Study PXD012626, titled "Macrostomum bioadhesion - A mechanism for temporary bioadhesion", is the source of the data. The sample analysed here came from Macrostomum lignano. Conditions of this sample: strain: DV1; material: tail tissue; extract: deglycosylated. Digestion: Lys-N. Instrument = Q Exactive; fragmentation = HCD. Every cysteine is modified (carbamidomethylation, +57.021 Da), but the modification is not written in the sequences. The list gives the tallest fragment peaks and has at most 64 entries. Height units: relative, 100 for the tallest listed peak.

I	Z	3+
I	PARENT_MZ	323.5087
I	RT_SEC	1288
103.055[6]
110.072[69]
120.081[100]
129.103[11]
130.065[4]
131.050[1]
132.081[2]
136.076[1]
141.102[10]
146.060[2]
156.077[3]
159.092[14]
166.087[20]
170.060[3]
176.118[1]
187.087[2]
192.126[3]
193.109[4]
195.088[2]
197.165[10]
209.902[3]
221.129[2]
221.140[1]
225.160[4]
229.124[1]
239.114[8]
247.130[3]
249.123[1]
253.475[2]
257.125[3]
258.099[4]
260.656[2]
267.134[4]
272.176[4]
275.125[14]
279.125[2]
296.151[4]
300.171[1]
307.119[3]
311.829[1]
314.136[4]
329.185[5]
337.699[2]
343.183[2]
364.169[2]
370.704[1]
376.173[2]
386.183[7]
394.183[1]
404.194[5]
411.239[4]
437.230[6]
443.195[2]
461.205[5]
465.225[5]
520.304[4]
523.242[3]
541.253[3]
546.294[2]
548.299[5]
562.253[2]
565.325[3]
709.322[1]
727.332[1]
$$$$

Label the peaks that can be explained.
y1 +F at 166.087, y2 +T at 267.134, y3 +H at 404.194, y4 +H at 541.253, y5 +W at 727.332, y5++ at 364.169, b4 at 565.325, y2-H2O at 249.123, y3-H2O at 386.183, y4-H2O at 523.242, y5-H2O at 709.322, b2-NH3 at 225.160, b3-NH3 at 411.239, b4-NH3 at 548.299, b5-NH3++ at 343.183, int HT at 239.114, int HH-CO at 247.130, int IW-CO at 272.176, int HH at 275.125, int IW at 300.171, int HHT at 376.173, int IWH at 437.230, int WHH at 461.205, int WHHT at 562.253, imm(H) at 110.072, imm(F) at 120.081, imm(W) at 159.092

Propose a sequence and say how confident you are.
KIWHHTF
Probability correct: 0.99